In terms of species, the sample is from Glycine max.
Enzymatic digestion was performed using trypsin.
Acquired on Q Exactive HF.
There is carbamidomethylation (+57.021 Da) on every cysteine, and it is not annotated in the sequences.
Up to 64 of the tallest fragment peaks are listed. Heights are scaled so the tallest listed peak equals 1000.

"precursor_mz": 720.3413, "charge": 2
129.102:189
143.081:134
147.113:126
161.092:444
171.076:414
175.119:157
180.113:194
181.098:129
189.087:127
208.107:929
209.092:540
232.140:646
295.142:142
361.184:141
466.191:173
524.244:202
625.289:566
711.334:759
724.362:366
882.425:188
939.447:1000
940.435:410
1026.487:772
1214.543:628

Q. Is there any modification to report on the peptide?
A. No, there is none to report.

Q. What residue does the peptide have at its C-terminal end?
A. It is arginine (R).

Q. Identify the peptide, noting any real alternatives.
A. QPSTSGGTVTYEGR (secure, 99%)

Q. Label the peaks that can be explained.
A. 939.447 -> y9, 208.107 -> b2-H2O, 1026.487 -> y10, 711.334 -> parent-H2O^2, 232.140 -> y2, 1214.543 -> y12, 625.289 -> y5, 209.092 -> b2-NH3, 161.092 -> internal ST-CO, 171.076 -> internal ST-H2O, 724.362 -> y6, 524.244 -> y4, 882.425 -> y8, 175.119 -> y1, 295.142 -> b3-H2O, 361.184 -> y3, 189.087 -> internal ST

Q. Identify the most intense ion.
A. Ion y9 is the peak at m/z 939.447: the last 9 residues (GGTVTYEGR), charge 1+.

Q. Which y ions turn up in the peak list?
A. y1, y2, y3, y4, y5, y6, y8, y9, y10 and y12.

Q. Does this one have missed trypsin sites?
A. Missed cleavages: none.

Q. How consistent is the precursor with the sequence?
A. Using the theoretical m/z of 720.3417, one obtains an error of -0.5 ppm.